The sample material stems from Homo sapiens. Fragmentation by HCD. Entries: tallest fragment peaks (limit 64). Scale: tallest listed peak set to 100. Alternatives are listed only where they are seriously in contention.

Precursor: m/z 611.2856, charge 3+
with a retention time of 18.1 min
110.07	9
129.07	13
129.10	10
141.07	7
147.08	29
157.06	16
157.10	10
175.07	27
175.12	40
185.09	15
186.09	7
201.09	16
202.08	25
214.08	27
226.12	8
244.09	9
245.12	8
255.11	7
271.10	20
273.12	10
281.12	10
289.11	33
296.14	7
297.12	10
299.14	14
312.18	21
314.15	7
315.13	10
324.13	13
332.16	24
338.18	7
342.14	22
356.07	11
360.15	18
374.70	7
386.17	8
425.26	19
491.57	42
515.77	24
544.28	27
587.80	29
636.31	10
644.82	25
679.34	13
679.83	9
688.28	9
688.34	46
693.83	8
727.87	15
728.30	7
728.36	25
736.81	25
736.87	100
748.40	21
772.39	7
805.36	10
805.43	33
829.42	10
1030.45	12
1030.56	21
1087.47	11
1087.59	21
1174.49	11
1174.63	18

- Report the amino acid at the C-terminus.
  Arginine (R)

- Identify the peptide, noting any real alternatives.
  SSGGAPSNSGPQGHGEIHR
Assignment confidence: 0.99

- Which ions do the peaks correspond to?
  imm H (110.07); a2 (147.08); b2-H2O (157.06); b2 (175.07); y1 (175.12); internal GGA (186.09); internal SGG (202.08); b3-H2O (214.08); internal GAP (226.12); b4-H2O (271.10); internal SGGA (273.12); internal PSN-H2O (281.12); b4 (289.11); internal PSN (299.14); y2 (312.18); internal HGE (324.13); a5 (332.16); b5-H2O (342.14); b5 (360.15); y6²⁺ (374.70); internal PSNS (386.17); y3 (425.26); y9²⁺ (515.77); y10²⁺ (544.28); y11²⁺ (587.80); b9-NH3 (728.30)